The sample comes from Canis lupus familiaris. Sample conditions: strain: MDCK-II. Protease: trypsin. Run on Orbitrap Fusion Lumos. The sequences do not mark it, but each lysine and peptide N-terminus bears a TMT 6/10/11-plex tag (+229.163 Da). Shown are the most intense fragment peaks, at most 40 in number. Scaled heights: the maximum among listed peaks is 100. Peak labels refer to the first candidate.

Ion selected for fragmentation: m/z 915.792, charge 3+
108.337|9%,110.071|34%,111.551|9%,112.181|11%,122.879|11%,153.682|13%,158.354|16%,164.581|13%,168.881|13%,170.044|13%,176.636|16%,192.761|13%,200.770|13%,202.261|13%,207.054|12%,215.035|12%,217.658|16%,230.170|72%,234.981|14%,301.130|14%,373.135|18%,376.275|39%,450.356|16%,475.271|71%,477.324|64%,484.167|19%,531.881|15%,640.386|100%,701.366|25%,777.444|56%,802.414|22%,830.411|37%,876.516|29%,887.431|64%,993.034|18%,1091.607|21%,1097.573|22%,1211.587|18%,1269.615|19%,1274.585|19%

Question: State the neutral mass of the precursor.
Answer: 2744.354 Da, found by subtracting 1.00728 from the m/z and multiplying the difference by 3.

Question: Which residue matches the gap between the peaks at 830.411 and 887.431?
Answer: Gap of 57.020 observed, consistent with residue mass 57.021 for glycine (G).

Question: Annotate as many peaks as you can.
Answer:
376.275  y1
477.324  y2
640.386  y3
777.444  y4
876.516  y5
475.271  b3
701.366  b5
830.411  b6
887.431  b7
1097.573  b9
1269.615  b11
802.414  a6
301.130  internal HY
373.135  internal DEQ
110.071  Imm-H
230.170  tag ion

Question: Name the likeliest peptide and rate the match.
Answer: SASPEEGPLGDEQEDVVHYTK
Estimated confidence: firm, 99%

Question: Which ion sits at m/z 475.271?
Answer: Assignment for m/z 475.271: b3, i.e. the first 3 residues (SAS), charge 1+.